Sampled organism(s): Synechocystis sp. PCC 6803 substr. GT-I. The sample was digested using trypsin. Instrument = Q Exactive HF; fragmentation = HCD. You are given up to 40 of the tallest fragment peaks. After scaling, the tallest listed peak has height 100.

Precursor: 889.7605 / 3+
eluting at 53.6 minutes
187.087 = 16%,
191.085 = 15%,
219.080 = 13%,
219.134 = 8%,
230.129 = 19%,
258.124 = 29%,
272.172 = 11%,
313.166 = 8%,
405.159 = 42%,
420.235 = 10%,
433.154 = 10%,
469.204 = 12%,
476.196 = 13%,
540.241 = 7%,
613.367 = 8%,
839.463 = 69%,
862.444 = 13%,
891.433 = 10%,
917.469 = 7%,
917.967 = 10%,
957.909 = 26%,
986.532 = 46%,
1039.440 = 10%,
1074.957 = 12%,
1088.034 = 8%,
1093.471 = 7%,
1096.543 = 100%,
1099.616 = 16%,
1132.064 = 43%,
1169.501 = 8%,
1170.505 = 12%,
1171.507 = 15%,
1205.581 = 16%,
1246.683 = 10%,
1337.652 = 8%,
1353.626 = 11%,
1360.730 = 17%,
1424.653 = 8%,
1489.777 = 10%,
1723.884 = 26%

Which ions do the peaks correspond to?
{"internal-M[+15.9949]A-CO": 191.085, "internal-M[+15.9949]A": 219.080, "a2": 230.129, "b2": 258.124, "y2": 272.172, "b3": 405.159, "y7++": 420.235, "internal-PQDQ": 469.204, "b4": 476.196, "y5": 613.367, "y7": 839.463, "y14++": 862.444, "y15-H2O++": 917.469, "y15-NH3++": 917.967, "y8": 986.532, "y18-NH3++": 1088.034, "y18++": 1096.543, "y9": 1099.616, "y19++": 1132.064, "y20++": 1205.581, "y10": 1246.683, "y11": 1360.730, "y12": 1489.777, "y14": 1723.884}

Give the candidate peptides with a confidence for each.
{"AWM[+15.9949]APQDQPHENFIFPEEVLPR": "99%"}

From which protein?
Photosystem II D2 protein (psbD, P09192), residues 327 to 348.

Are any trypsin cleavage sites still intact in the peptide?
Zero missed sites.

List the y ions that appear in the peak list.
y2, y5, y7, y8, y9, y10, y11, y12, y14, y18, y19 and y20.

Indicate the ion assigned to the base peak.
The signal at m/z 1096.543 corresponds to y18++, namely the last 18 residues (PQDQPHENFIFPEEVLPR), charge 2+.